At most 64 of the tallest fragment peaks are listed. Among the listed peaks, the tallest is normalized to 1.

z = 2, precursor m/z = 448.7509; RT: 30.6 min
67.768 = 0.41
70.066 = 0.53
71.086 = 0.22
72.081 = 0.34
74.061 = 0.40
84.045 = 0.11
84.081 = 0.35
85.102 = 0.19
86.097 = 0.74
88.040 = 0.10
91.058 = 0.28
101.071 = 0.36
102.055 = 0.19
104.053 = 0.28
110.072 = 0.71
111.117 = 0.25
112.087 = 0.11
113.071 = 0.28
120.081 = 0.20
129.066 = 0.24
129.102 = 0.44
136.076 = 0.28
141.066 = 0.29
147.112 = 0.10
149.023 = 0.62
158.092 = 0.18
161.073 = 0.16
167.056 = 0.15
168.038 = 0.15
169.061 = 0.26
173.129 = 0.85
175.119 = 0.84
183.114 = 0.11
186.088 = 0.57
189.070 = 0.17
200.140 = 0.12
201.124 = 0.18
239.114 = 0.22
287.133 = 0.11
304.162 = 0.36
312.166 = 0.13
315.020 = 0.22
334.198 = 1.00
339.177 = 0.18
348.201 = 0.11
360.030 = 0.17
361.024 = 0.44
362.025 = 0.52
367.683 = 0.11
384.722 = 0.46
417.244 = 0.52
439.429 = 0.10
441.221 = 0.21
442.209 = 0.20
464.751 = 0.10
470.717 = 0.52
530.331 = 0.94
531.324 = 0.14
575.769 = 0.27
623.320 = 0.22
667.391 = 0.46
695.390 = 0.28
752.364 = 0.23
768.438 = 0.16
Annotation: immonium T = 74.06, immonium E-H2O = 84.05, immonium L/I = 86.10, a2 = 101.07, immonium E = 102.06, immonium H = 110.07, immonium R-NH3 = 112.09, b2 = 129.07, y1-NH3 = 158.09, y1 = 175.12, y2-NH3 = 287.13, y2 = 304.16, y5++ = 334.20, y6++ = 384.72, y3 = 417.24, y4 = 530.33, y5 = 667.39, y6 = 768.44
Ranking:
#1 GATHLLER [0.99]
Calculated monoisotopic mass: 895.4876 Da; Mass error: -0.4 ppm; Order taken from the database: G1-A2

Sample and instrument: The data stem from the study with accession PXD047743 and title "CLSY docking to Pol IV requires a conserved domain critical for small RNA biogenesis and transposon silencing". Sample from Arabidopsis thaliana. The sample: material: flowers, immunoprecipitated. Protein digestion was performed with trypsin. Spectra from Q Exactive.